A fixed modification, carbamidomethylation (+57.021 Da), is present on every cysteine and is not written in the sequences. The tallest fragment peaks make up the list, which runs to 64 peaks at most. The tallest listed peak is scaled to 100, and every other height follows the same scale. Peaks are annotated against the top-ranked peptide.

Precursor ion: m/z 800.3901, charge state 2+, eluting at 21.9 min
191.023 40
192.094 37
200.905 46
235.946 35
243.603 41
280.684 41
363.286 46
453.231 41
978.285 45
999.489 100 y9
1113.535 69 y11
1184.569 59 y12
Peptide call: ISQSAGGPPQSQAESR
Chance of being right: 60%
Lower-ranked matches: another sequence or form (prob. 40%)
Observed mass: 1598.766 Da

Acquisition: The material is from Thermochaetoides thermophila. The sample: material: purified mitochondrial complex I. Proteolysis: trypsin. Mass spectrometer: Orbitrap Fusion Lumos. Fragmentation method: HCD.